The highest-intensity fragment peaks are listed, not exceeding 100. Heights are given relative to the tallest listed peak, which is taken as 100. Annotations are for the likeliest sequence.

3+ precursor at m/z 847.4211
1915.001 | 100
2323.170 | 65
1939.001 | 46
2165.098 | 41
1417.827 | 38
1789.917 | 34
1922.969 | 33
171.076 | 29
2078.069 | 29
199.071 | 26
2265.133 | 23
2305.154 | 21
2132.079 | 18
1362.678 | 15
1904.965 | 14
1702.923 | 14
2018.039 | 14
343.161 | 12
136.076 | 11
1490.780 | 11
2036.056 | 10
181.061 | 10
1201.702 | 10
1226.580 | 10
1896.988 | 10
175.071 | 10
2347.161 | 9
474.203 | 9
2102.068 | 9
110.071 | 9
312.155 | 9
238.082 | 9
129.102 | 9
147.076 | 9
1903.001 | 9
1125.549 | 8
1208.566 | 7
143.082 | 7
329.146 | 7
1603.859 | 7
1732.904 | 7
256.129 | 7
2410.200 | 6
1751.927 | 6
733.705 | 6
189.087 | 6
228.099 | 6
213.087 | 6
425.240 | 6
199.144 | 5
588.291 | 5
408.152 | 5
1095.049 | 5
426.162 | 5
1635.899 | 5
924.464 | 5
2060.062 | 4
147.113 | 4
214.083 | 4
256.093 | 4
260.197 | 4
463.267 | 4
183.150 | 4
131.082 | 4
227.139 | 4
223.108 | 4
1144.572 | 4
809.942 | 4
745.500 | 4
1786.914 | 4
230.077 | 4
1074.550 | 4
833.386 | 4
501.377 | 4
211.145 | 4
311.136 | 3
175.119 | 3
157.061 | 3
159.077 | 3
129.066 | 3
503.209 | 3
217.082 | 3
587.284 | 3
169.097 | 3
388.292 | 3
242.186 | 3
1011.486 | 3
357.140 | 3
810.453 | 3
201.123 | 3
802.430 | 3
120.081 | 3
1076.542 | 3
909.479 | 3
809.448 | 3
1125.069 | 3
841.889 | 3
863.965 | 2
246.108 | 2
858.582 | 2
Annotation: no ion series assigned
Interpretation: no reliable match

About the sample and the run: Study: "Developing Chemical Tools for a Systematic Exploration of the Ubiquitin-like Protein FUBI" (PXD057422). The sample analysed here came from Homo sapiens. Enzymatic digestion was performed using trypsin. Spectra were acquired on Orbitrap Exploris 480. Where isotope peaks gave a fragment's charge, it was converted to its singly charged m/z.